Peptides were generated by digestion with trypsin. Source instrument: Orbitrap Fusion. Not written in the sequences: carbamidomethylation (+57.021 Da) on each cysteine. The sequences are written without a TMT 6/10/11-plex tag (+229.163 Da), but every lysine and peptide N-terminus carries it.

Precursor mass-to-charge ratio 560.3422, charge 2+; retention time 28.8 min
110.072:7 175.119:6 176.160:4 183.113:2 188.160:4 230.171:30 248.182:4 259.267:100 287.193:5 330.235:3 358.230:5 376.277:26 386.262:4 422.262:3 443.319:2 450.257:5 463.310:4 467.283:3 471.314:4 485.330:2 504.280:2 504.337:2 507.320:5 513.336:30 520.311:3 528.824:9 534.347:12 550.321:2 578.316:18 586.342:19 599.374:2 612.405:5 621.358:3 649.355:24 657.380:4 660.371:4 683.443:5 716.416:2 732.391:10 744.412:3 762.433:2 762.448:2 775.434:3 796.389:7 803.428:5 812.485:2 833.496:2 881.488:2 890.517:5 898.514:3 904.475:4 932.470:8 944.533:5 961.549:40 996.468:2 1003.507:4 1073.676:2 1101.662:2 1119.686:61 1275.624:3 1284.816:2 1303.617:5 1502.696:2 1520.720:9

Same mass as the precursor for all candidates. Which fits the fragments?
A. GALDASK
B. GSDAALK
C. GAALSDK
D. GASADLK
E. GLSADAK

A = GALDASK.

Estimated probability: 99%
Peak identities: 230.171 is cleaved tag | 287.193 is b1 | 330.235 is a2 | 358.230 is b2 | 376.277 is y1 | 443.319 is a3 | 463.310 is y2 | 471.314 is b3 | 534.347 is y3 | 586.342 is b4 | 657.380 is b5 | 716.416 is a6 | 744.412 is b6 | 833.496 is y6 | 1119.686 is prec